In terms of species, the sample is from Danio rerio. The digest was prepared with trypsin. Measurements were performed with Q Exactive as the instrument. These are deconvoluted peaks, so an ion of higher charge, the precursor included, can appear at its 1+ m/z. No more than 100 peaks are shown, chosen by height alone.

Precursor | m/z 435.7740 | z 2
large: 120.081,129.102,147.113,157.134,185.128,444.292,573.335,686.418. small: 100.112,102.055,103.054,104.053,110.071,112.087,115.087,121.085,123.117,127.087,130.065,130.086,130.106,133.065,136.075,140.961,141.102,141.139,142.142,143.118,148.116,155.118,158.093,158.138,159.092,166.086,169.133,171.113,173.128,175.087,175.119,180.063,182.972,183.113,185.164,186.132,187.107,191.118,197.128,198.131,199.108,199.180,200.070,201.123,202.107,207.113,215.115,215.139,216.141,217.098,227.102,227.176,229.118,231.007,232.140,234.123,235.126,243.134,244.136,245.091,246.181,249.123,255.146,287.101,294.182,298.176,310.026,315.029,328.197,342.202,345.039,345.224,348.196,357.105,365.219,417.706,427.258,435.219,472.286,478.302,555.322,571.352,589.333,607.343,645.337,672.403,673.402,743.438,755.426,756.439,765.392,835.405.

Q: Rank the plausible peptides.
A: ALIEVLGR
Probability: 99%

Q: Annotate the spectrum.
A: y6+ 686.418, y5+ 573.335, a2+ 157.134, y4+ 444.292, b2+ 185.128, int. IE 243.134, int. IE-CO 215.139, y1+ 175.119, y3+ 345.224, int. LI-CO 199.180, y5-H2O+ 555.322, y2+ 232.140, y3-NH3+ 328.197, int. LI 227.176, y1-NH3+ 158.093, int. IEV 342.202, int. EV-CO 201.123, y2-NH3+ 215.115, immonium E 102.055, a2+ 13C 158.138, int. EV 229.118, b4+ 427.258, int. LG 171.113, b2+ 13C 186.132, immonium R-NH3 112.087, int. IE 13C 244.136, int. LG-CO 143.118, int. IE-CO 13C 216.141

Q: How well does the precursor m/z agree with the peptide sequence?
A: That is an error of 0.0 ppm, since the calculated m/z is 435.7740.

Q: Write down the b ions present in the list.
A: b2 and b4.

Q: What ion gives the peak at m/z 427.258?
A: m/z 427.258 corresponds to b4+, i.e. the first 4 residues (ALIE), charge 1+.